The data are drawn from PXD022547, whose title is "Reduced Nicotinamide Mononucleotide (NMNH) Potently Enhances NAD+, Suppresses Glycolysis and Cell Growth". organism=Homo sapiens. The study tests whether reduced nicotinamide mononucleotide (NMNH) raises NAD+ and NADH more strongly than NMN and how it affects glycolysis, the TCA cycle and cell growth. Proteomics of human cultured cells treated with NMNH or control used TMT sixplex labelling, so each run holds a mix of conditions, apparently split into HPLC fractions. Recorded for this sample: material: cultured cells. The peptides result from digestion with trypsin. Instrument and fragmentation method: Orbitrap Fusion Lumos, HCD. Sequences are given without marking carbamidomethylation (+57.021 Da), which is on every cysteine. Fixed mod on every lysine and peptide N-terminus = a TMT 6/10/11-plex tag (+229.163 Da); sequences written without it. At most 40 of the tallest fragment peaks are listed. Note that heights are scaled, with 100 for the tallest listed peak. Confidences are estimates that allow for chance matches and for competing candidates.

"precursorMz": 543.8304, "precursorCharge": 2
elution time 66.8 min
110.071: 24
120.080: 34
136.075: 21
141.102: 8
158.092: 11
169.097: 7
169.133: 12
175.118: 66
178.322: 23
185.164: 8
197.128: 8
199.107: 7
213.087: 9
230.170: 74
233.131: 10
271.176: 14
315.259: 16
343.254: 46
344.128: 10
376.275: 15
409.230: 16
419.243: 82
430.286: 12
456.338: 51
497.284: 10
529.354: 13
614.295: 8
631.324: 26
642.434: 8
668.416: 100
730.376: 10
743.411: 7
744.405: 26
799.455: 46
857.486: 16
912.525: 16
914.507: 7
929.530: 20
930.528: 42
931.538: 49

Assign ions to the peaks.
* 175.118 = y1+ +R
* 419.243 = y3+ +ML
* 631.324 = y5+ +PD
* 744.405 = y6+ +L
* 343.254 = b1+ +I
* 456.338 = b2+ +L
* 668.416 = b4+ +PD
* 799.455 = b5+ +M
* 158.092 = y1-NH3+
* 271.176 = y2-NH3+
* 614.295 = y5-NH3+
* 315.259 = a1+
* 213.087 = int PD
* 344.128 = int PDM
* 230.170 = whole tag

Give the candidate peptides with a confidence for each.
- ILPDMLR	0.85
- LLPDMLR	0.15
The sequence fits with Ile and with Leu.

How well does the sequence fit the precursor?
Expected m/z 543.8308; deviation -0.7 ppm.

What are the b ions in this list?
b1, b2, b4 and b5.

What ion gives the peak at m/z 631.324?
Assignment for m/z 631.324: y5+, i.e. the last 5 residues (PDMLR), charge 1+.